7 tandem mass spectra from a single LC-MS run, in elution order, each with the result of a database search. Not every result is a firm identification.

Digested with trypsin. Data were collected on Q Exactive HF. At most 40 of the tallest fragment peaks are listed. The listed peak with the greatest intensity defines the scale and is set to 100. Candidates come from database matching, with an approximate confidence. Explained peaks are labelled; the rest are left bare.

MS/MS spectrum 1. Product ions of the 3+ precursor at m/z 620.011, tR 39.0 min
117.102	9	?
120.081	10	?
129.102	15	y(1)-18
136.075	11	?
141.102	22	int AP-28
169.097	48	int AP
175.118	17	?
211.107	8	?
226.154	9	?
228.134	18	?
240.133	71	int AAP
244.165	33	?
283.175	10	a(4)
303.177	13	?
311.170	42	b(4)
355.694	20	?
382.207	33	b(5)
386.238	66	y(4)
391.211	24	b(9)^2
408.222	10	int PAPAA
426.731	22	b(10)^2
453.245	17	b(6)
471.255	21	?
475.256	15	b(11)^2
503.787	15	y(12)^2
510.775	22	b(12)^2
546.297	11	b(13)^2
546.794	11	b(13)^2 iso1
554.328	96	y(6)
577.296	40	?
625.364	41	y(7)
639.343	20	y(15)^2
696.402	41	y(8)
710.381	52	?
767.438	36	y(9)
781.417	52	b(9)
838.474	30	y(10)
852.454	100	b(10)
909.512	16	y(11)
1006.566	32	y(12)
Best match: AAAPAAKAEAPAAAAAPAPAAK, 55% or AAAPAAKAEAAPAAAAPAPAAK, 15% or none of these, 30%

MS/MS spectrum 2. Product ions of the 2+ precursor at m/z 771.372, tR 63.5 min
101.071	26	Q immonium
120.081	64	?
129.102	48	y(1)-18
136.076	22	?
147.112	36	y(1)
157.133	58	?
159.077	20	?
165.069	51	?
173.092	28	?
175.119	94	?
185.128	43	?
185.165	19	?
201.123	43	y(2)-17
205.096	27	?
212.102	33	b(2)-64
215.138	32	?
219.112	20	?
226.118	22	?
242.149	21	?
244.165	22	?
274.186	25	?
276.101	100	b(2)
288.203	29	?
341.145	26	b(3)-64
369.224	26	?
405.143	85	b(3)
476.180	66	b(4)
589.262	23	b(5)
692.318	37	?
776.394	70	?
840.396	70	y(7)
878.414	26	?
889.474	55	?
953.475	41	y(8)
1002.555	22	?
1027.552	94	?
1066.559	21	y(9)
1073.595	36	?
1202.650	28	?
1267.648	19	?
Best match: M(+15.99)QEALISLM(+31.99)QMAK, 60% or M(+15.99)QEALISLMQM(+31.99)AK, 30%

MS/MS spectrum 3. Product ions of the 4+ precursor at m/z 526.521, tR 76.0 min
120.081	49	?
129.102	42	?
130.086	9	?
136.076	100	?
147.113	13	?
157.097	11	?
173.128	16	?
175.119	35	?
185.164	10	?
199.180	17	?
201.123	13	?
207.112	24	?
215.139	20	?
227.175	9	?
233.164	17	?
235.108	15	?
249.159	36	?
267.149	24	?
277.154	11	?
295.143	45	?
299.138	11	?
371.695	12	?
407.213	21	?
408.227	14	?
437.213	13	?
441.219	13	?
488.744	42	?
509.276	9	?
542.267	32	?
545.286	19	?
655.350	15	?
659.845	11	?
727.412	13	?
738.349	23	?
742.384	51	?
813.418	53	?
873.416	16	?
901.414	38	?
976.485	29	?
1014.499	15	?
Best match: no peptide assigned

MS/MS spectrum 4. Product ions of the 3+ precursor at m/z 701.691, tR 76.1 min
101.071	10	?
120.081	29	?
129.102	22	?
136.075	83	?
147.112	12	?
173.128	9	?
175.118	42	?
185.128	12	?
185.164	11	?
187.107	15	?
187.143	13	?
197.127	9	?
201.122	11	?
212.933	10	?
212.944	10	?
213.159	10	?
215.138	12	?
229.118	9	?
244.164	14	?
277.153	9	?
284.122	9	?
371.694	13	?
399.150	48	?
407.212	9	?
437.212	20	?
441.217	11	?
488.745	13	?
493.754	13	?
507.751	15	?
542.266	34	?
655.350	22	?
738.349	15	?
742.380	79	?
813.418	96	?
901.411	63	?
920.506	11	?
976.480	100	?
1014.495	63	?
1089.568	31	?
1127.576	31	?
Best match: none found

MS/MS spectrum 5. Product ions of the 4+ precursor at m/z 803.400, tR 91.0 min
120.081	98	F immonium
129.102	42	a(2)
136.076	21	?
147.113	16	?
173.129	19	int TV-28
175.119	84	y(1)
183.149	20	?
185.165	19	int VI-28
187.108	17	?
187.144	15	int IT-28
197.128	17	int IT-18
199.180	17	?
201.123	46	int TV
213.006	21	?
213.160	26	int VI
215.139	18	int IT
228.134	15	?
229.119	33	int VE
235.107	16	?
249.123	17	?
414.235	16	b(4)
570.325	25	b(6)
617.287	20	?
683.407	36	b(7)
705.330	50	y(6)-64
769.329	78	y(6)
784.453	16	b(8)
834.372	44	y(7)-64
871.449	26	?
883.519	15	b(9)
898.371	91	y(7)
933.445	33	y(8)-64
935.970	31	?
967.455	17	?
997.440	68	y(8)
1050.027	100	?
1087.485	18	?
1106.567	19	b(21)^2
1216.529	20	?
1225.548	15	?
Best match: VGKEGVITVEEGKSLDNELDVVEGM(+15.99)QFDR as its M+2 isotope, 90%
Monoisotopic mass: 3207.5605 Da | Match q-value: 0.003

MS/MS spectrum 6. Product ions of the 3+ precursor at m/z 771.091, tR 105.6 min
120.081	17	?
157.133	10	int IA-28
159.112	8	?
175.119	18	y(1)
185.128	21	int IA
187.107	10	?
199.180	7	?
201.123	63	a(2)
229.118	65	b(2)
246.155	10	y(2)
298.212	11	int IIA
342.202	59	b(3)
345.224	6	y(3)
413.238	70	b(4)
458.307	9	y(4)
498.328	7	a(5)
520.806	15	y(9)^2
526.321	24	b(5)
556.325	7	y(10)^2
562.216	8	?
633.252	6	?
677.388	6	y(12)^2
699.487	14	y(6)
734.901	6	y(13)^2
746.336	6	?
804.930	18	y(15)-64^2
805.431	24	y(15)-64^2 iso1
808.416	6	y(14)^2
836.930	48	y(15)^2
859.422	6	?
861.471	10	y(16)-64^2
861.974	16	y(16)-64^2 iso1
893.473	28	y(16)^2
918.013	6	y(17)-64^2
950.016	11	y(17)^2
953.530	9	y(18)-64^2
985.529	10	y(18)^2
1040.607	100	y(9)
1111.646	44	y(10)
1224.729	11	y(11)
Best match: DIIAILGM(+15.99)DELAPEDKLLVAR, 75% or none of these, 25%

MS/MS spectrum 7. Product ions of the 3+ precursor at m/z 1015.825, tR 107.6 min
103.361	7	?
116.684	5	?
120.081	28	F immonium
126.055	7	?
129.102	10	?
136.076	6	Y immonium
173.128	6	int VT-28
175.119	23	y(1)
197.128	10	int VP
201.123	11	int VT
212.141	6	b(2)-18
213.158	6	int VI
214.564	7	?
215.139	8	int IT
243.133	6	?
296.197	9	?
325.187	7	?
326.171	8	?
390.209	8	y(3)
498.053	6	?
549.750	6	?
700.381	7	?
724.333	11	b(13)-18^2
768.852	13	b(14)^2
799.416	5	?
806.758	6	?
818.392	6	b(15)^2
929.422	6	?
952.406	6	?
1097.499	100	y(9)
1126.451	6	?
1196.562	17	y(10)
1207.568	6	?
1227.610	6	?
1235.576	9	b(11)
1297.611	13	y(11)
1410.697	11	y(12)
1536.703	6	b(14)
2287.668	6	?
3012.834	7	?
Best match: KTAEDYLGET(+27.99)VTEAVITVPAYFNDSQR, 20% or KT(+27.99)AEDYLGETVTEAVITVPAYFNDSQR, 10% or KTAEDYLGETVT(+27.99)EAVITVPAYFNDSQR, 5% or none of these, 65%